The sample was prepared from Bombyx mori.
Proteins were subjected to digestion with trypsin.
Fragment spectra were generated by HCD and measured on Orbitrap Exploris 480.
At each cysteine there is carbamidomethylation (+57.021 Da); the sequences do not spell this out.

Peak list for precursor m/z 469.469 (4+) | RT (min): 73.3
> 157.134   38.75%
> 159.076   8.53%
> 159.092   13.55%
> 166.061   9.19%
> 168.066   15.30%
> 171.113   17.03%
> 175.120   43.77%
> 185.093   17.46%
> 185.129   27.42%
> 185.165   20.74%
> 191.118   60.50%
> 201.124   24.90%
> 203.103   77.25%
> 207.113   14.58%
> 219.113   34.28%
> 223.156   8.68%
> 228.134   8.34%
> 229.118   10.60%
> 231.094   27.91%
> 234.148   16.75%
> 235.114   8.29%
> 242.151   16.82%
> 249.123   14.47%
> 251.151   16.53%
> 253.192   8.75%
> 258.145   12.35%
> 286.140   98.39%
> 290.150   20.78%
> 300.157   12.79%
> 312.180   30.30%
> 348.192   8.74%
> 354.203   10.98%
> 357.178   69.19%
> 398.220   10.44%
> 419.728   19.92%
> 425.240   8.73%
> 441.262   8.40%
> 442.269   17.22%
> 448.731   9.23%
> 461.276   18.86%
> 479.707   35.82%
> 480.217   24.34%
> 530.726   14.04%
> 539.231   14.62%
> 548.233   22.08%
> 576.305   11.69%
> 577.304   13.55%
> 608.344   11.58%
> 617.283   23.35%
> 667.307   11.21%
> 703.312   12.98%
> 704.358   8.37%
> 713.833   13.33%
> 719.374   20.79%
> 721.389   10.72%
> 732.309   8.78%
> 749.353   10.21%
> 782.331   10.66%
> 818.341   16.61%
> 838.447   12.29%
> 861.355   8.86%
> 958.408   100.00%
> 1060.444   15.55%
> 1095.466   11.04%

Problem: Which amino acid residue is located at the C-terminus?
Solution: Arginine, symbol R.

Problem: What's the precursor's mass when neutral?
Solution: From (m/z − 1.00728) × 4 we get 1873.847 Da.

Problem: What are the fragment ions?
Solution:
y1 +R: 175.120
y4 +SSM: 480.217
y5 +H: 617.283
y6 +D: 732.309
y7 +E: 861.355
y8 +P: 958.408
y8++: 479.707
y9 +H: 1095.466
y9++: 548.233
y12++ +AFL: 713.833
y13++ +A: 749.353
b6: 667.307
y9-H2O++: 539.231
a2: 203.103
int(FAA): 290.150
int(FLH): 398.220

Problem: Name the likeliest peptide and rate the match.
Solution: TEFAAFLHPEDHSSMR (confidence 99%)

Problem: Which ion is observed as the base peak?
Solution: Ion: y8. m/z: 958.408. Corresponds to the last 8 residues (PEDHSSMR), charge 1+.